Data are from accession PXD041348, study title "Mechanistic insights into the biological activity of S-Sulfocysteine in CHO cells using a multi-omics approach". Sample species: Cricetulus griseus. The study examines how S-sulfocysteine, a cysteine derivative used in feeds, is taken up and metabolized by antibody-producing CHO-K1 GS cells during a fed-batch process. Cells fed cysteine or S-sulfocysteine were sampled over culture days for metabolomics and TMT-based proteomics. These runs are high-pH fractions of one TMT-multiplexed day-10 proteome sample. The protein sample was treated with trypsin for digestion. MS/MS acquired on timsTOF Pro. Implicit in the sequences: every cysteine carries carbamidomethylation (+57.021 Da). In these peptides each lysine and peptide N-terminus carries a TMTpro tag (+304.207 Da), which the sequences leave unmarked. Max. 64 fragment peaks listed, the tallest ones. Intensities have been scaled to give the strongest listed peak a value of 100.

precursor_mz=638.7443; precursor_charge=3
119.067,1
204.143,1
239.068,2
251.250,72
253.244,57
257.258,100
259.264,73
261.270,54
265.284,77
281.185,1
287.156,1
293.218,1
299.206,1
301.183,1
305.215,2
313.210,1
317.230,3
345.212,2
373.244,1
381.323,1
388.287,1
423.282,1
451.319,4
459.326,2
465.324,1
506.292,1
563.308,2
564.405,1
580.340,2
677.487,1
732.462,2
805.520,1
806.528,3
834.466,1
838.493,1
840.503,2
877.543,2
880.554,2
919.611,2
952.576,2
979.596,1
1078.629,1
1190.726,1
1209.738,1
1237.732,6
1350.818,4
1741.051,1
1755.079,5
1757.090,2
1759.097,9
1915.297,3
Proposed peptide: SNGKIELIK (prob. 0.90)
Modified residues: only the fixed ones | Theoretical neutral mass: 1913.2131 Da | Precursor error: -1.1 ppm | Matched intensity: 6% | Cleavages seen: 7 of 8 | Protein match: Eukaryotic translation initiation factor 3 subunit B (Eif3b, A0A3L7HQ14) | Species: Cricetulus griseus | Precursor neutral mass: 1913.211 Da
Fragment assignments:
- 305.215: cleaved tag
- 451.319: y1
- 506.292: b2
- 563.308: b3
- 564.405: y2
- 677.487: y3
- 732.462: b8 2+
- 806.528: y4
- 919.611: y5
- 1209.738: a6
- 1237.732: b6
- 1350.818: b7